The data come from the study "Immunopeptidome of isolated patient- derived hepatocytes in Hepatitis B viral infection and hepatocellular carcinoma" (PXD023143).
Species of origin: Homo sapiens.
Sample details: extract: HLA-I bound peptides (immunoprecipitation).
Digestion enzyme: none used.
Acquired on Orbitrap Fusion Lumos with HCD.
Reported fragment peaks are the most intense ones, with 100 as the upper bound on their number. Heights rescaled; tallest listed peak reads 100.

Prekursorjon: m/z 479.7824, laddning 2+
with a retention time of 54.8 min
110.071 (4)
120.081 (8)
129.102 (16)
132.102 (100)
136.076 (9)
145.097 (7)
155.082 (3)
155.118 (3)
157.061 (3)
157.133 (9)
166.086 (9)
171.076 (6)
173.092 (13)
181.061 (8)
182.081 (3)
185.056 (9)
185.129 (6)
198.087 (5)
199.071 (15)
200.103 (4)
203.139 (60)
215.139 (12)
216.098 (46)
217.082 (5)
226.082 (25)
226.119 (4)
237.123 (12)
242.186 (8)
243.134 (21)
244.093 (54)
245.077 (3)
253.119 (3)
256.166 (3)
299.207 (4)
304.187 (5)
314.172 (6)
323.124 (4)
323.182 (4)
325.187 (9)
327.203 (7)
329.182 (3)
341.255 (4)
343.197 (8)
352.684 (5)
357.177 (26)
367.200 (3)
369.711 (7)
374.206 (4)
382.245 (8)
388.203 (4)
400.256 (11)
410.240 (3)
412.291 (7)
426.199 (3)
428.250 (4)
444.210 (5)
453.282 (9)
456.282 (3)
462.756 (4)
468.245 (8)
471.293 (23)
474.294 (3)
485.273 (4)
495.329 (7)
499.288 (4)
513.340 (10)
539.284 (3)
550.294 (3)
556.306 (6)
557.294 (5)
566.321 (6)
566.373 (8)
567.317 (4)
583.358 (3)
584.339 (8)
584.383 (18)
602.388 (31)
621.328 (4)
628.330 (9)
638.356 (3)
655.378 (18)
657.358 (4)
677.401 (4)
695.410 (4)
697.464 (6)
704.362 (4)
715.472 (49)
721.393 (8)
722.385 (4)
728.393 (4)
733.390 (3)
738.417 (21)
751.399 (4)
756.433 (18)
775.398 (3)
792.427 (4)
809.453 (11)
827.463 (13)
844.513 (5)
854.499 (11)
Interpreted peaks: 132.10 is y_1, 203.14 is y_2, 304.19 is y_3, 474.29 is y_5, 602.39 is y_6, 715.47 is y_7, 844.51 is y_8, 244.09 is b_2, 357.18 is b_3, 485.27 is b_4, 584.34 is b_5, 655.38 is b_6, 827.46 is b_8, 185.13 is y_2-H2O, 456.28 is y_5-H2O, 697.46 is y_7-H2O, 226.08 is b_2-H2O, 468.25 is b_4-NH3, 567.32 is b_5-NH3, 638.36 is b_6-NH3, 738.42 is b_7-H2O, 369.71 is b_7-H2O++, 809.45 is b_8-H2O, 216.10 is a_2, 329.18 is a_3, 145.10 is AT-CO internal, 155.08 is AT-H2O internal, 173.09 is AT internal, 215.14 is EL-CO internal, 242.19 is LK internal, 243.13 is EL internal, 299.21 is KVA internal, 341.26 is LKV internal, 343.20 is VATA internal, 400.26 is KVAT internal, 412.29 is LKVA internal
Assignment: NELKVATAL - 0.99
Modifications: none | Formula: C42H75N11O14 | Precursor error: +0.8 ppm | Explained intensity: 60% | Backbone bonds with an ion: 8 of 8 | Protein match: Cytochrome P450 4A11 (CYP4A11, Q02928) | Position in protein: 465-473 | Species: Homo sapiens